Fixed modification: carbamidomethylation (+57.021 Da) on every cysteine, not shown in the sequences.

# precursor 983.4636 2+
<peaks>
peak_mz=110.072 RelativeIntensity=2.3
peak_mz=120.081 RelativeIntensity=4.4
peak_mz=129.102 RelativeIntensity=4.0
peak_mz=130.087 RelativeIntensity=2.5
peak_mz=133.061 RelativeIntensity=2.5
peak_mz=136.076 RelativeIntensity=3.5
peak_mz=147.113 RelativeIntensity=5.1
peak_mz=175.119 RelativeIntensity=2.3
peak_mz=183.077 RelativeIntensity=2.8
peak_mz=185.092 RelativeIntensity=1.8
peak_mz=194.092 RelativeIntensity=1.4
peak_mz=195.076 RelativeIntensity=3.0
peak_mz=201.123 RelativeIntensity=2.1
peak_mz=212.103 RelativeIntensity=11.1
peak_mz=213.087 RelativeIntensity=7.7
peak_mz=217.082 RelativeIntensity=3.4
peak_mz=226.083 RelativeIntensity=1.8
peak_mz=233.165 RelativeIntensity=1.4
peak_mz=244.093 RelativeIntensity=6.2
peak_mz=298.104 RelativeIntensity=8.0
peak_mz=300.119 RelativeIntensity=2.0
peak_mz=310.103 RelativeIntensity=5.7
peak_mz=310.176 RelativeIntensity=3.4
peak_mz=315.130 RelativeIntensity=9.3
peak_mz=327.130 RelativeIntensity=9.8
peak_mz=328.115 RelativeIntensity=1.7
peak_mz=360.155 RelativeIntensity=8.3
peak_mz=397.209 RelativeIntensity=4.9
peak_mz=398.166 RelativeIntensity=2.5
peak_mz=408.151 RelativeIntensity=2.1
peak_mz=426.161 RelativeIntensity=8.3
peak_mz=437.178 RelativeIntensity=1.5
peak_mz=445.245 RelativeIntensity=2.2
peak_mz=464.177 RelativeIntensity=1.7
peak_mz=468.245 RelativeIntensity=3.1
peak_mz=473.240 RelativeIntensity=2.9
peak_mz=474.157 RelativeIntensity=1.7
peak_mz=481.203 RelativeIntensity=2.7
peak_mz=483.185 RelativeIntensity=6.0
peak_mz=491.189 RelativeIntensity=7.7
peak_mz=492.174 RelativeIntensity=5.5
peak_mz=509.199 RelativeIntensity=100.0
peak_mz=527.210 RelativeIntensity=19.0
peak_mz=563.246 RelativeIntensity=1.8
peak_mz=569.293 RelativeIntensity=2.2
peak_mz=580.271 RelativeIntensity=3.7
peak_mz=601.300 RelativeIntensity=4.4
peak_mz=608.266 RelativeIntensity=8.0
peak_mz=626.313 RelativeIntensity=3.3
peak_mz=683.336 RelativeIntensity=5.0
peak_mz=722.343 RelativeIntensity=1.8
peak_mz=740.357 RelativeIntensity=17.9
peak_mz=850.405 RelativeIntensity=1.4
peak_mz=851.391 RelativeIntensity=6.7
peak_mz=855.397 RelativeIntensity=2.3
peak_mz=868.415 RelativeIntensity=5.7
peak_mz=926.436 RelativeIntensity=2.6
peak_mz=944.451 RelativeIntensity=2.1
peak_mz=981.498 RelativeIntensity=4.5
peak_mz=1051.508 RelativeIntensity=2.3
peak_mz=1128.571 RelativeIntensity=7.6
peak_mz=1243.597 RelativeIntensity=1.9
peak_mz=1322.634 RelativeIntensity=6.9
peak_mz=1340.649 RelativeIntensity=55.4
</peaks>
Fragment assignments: 120.081 imm(F); 129.102 y1-H2O; 130.087 y1-NH3; 136.076 imm(Y); 147.113 y1; 183.077 b2; 185.092 int PD-CO; 201.123 int TV; 213.087 int PD; 244.093 int DQ; 298.104 b3; 310.176 y2; 315.130 int ADQ; 360.155 int PDF; 397.209 y3; 398.166 a4; 408.151 b4-H2O; 426.161 b4; 468.245 y4; 473.240 int PDFL; 509.199 b5-H2O; 527.210 b5; 569.293 y5; 601.300 int PDFLQ; 608.266 b6-H2O; 626.313 y6; 683.336 y7; 722.343 y8-H2O; 740.357 y8; 850.405 y9-H2O; 851.391 y9-NH3; 868.415 y9; 981.498 y10; 1128.571 y11; 1243.597 y12; 1322.634 y13-H2O; 1340.649 y13
ID: [Gln->pyro-Glu]-QADQTVPDFLQGGGTASYK (high)
Mods: cyclisation to pyroglutamate on the N-terminus | Elemental formula: C86H128N22O31 | Monoisotopic mass: 1964.9116 Da | Precursor error: +0.5 ppm | Matched intensity: 79% | Cleavages seen: 17 of 18 | Measured neutral mass: 1964.913 Da

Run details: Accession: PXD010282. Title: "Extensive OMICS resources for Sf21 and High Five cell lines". The study covers Spodoptera frugiperda and Trichoplusia ni. Sample conditions: strain: Sf21; material: cells; extract: tryptic peptides, high pH reversed-phase prefractionated; method: MaxQuant Andromeda peak list, HCD FTMS. Digest: trypsin. Note that fragments of known charge are reported as if singly charged.